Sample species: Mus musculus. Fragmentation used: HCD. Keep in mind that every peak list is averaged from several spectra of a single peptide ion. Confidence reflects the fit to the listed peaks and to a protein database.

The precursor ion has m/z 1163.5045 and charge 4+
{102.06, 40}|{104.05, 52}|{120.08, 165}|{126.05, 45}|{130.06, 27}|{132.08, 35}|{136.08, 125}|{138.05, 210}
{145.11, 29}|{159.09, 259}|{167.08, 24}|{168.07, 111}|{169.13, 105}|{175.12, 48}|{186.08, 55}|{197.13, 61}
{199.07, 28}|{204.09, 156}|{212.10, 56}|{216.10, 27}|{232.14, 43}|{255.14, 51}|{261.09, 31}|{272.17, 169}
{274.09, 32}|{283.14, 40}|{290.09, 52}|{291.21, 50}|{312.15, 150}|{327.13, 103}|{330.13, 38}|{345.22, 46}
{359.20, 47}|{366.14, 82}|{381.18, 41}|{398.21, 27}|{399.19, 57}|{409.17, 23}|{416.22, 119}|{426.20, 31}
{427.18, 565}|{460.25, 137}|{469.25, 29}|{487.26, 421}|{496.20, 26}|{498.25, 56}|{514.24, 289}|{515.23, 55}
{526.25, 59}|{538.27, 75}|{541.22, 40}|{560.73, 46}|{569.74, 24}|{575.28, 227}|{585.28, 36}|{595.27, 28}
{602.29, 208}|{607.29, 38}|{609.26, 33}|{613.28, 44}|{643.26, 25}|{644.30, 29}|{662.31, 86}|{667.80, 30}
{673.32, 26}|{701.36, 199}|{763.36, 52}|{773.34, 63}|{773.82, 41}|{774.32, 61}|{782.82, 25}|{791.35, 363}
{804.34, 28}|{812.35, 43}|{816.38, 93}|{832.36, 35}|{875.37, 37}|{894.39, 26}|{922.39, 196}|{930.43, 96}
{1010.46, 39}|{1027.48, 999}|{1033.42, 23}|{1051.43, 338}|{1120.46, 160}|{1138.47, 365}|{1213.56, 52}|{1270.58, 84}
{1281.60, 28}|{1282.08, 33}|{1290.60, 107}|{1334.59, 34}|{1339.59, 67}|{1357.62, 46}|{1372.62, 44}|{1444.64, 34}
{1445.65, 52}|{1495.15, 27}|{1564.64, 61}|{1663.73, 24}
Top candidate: (itraq4)-SIDDSEMESPVDDVFYPGTGRS(ph)PAAGSSQSSGWPNDVDAGSPR
Est. probability: 0.55
Other contenders: (itraq4)-SIDDSEMESPVDDVFYPGTGRSPAAGS(ph)SQSSGWPNDVDAGSPR, 0.15; (itraq4)-SIDDSEMESPVDDVFYPGTGRSPAAGSS(ph)QSSGWPNDVDAGSPR, 0.15; (itraq4)-SIDDSEMESPVDDVFYPGT(ph)GRSPAAGSSQSSGWPNDVDAGSPR, 0.05
Fragment ions for the leading candidate: 102.06 is E immonium | 104.05 is M immonium | 120.08 is F immonium | 136.08 is Y immonium | 145.11 is intact tag | 159.09 is W immonium | 169.13 is int PV-CO | 175.12 is y1 | 197.13 is int PV | 212.10 is int PN | 216.10 is int SQ | 232.14 is b1 | 255.14 is y2-NH3 | 261.09 is int EM | 272.17 is y2 | 312.15 is int PVD | 327.13 is int PND | 330.13 is int VDD | 345.22 is b2 | 359.20 is y3 | 399.19 is int SPVD | 416.22 is y4 | 426.20 is int PNDV | 427.18 is int PVDD | 460.25 is b3 | 469.25 is y5-H2O | 487.26 is y5 | 514.24 is y10(2+) | 526.25 is int PVDDV | 541.22 is int PNDVD | 575.28 is b4 | 602.29 is y6 | 607.29 is y11(2+) | 644.30 is b5-H2O | 662.31 is b5 | 673.32 is int PVDDVF | 701.36 is y7 | 763.36 is a6 | 773.34 is b6-H2O | 791.35 is b6 | 816.38 is y8 | 894.39 is a7 | 922.39 is b7 | 930.43 is y9 | 1010.46 is y10-NH3 | 1027.48 is y10 | 1033.42 is b8-H2O | 1051.43 is b8 | 1120.46 is b9-H2O | 1138.47 is b9 | 1213.56 is y11 | 1270.58 is y12 | 1290.60 is y27-H3PO4(2+) | 1334.59 is b11 | 1339.59 is y27(2+) | 1357.62 is y13 | 1444.64 is y14 | 1445.65 is y29-H3PO4(2+) | 1564.64 is b13